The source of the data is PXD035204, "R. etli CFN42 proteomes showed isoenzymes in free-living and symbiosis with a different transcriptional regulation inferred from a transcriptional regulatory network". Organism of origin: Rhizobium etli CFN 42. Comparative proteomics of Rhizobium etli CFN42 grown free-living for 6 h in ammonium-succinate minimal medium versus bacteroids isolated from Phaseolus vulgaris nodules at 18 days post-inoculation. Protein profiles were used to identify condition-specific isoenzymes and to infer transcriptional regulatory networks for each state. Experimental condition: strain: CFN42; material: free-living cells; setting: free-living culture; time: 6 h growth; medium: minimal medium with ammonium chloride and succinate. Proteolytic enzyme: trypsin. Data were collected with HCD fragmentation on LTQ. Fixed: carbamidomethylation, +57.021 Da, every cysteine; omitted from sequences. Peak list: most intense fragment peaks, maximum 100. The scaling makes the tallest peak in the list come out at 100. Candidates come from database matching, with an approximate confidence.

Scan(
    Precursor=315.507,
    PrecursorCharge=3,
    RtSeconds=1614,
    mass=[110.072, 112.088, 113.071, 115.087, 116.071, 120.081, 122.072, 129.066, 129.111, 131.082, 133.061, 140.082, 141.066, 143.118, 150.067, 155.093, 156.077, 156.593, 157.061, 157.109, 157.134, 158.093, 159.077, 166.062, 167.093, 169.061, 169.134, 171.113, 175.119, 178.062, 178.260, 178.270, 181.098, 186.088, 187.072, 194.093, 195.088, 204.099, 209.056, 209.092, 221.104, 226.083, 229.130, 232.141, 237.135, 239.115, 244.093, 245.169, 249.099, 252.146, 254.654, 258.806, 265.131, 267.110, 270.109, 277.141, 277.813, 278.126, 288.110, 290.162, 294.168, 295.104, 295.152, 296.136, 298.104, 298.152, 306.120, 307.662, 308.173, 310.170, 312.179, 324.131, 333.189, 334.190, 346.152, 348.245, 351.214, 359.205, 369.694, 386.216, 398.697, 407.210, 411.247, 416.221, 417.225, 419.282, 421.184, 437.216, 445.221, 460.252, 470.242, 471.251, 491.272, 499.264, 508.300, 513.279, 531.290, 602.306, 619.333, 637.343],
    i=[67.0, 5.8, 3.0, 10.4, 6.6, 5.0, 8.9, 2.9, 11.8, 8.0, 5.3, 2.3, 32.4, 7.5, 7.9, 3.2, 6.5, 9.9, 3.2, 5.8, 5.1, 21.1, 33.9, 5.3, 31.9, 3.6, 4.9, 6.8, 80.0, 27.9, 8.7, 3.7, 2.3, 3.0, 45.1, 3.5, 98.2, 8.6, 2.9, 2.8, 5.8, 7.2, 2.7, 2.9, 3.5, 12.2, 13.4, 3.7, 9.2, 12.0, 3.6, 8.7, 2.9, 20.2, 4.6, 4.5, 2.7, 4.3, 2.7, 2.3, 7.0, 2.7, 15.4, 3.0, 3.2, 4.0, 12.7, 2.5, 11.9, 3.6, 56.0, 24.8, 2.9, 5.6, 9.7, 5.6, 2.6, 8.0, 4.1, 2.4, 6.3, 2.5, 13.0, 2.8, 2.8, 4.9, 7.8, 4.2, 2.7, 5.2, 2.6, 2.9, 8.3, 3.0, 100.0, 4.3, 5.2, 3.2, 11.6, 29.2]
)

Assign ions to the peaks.
110.072 [Imm-H], 112.088 [Imm-R-NH3], 143.118 [a2], 156.593 [y2^2], 157.109 [y1-H2O], 158.093 [y1-NH3], 171.113 [b2], 175.119 [y1], 254.654 [y4^2], 258.806 [y6^3], 277.813 [y7^3], 290.162 [b3-H2O], 294.168 [y2-H2O], 295.152 [y2-NH3], 306.120 [int. GHE-H2O], 308.173 [b3], 310.170 [y5-H2O^2], 312.179 [y2], 324.131 [int. GHE], 334.190 [int. PVH], 407.210 [y7-H2O^2], 411.247 [y3], 421.184 [int. GHEP], 437.216 [b4], 491.272 [y4-NH3], 508.300 [y4], 619.333 [y5-H2O], 637.343 [y5]

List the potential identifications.
LGHEPVHR (99%)